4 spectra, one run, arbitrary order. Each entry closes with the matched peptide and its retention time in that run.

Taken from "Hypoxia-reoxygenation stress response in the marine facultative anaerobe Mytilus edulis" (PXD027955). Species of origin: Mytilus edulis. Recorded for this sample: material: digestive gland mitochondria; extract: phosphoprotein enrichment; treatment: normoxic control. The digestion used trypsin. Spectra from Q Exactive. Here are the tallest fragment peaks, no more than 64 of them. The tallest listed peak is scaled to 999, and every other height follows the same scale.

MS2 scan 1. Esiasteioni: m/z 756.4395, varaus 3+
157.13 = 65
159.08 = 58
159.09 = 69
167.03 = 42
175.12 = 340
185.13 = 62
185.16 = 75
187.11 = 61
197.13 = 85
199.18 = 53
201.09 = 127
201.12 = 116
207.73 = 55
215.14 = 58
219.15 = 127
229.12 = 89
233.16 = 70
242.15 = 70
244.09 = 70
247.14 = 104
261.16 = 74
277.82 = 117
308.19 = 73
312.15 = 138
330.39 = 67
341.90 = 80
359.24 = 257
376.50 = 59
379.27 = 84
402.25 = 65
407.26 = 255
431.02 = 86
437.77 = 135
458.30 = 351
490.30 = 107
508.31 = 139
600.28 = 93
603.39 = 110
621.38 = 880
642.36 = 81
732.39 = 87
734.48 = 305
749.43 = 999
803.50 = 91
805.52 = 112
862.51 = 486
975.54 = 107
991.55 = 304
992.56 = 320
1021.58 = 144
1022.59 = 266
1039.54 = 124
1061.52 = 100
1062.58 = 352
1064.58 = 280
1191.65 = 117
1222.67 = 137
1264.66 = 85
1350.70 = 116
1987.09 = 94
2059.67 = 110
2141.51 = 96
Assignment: LAPPLVTLLSAEAEIQYVALR
How sure: high, 99%
Fragment ions:
157.13,a2
159.08,int. SA
175.12,y1
185.13,b2
197.13,int. TL-H2O
201.09,int. AE
201.12,int. VT
215.14,int. TL
242.15,int. IQ
308.19,int. PPL
359.24,y3
407.26,int. PPLV
458.30,y4
508.31,int. PPLVT
621.38,y5
732.39,y6-NH3
749.43,y6
805.52,b8
862.51,y7
991.55,y8
1062.58,y9
1191.65,y10
RT: 152.0 min

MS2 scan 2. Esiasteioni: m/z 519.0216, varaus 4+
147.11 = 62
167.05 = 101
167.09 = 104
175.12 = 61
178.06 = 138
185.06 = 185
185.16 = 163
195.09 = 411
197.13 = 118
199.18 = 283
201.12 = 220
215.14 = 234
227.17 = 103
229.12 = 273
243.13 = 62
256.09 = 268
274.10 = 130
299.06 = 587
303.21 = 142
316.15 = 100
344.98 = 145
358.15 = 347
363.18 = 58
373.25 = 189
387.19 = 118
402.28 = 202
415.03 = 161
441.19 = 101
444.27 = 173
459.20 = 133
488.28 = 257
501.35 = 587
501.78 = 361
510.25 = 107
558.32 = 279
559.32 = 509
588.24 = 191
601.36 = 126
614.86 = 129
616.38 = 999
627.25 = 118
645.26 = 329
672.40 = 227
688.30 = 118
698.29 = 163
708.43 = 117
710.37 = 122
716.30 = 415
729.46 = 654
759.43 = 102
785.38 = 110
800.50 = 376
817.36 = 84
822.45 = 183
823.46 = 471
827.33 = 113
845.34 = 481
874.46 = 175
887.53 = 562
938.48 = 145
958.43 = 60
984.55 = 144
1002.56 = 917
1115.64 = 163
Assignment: GHYTEGAELIDSALDVVRK
How sure: high, 99%
Fragment ions:
147.11,y1
167.09,a2
195.09,b2
199.18,int. LI-CO
201.12,int. ID-CO
215.14,int. EL-CO
227.17,int. LI
229.12,int. ID
243.13,int. EL
256.09,int. DSA-H2O
274.10,int. DSA
303.21,y2
316.15,int. IDS
358.15,b3
387.19,int. IDSA
402.28,y3
441.19,b4-H2O
444.27,y8++
459.20,b4
501.35,y4
501.78,y9++
558.32,y10++
588.24,b5
614.86,y11++
616.38,y5
627.25,b6-H2O
645.26,b6
698.29,b7-H2O
716.30,b7
729.46,y6
800.50,y7
827.33,b8-H2O
845.34,b8
887.53,y8
958.43,b9
984.55,y9-H2O
1002.56,y9
1115.64,y10
RT: 105.5 min

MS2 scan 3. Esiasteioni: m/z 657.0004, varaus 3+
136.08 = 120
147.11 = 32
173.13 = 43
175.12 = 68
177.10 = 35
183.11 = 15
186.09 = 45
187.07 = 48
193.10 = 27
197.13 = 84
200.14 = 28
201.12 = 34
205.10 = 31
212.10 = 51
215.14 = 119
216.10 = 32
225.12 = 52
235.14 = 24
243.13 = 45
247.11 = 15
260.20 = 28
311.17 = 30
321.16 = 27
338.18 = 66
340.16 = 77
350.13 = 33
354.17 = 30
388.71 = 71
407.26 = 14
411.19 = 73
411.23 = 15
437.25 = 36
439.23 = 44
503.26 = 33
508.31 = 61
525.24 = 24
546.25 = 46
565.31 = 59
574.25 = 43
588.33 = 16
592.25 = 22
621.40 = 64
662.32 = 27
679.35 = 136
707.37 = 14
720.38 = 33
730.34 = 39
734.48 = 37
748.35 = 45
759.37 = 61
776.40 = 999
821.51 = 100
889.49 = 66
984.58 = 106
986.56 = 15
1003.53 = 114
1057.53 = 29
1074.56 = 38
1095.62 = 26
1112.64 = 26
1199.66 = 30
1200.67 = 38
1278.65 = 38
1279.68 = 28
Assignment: ELEGYVGFANLPNQVYR
How sure: high, 99%
Fragment ions:
136.08,imm Y
175.12,y1
177.10,int. GF-CO
186.09,int. AN
187.07,int. EG
205.10,int. GF
212.10,int. PN
215.14,a2
225.12,b2-H2O
243.13,b2
321.16,y2-NH3
338.18,y2
340.16,int. PNQ
350.13,int. EGY
354.17,b3-H2O
388.71,y6++
411.19,b4-H2O
437.25,y3
439.23,int. NLPN
565.31,y4
574.25,b5-H2O
662.32,y5-NH3
679.35,y5
730.34,b7-H2O
748.35,b7
759.37,y6-NH3
776.40,y6
889.49,y7
1003.53,y8
1057.53,y9-NH3
1074.56,y9
1278.65,y11
RT: 114.8 min

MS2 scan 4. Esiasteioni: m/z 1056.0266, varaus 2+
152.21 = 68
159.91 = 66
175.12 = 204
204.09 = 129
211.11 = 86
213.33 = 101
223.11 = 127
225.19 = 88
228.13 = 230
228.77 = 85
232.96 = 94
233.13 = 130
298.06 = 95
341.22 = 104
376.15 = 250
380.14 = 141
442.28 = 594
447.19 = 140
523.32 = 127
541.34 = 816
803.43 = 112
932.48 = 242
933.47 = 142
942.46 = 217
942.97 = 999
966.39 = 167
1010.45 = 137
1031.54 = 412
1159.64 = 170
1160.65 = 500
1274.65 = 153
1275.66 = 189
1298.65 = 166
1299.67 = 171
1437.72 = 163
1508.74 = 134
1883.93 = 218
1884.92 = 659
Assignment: VQPYDAYDKVEFDVPIGR
How sure: high, 99%
Fragment ions:
175.12,y1
211.11,b2-NH3
228.13,b2
376.15,int. PYD
442.28,y4
447.19,int. PYDA
541.34,y5
803.43,y7
932.48,y8
933.47,y16-H2O++
942.46,y16++
1031.54,y9
1159.64,y10
1274.65,y11
1275.66,y11 13C
1437.72,y12
1508.74,y13
1883.93,y16
RT: 105.7 min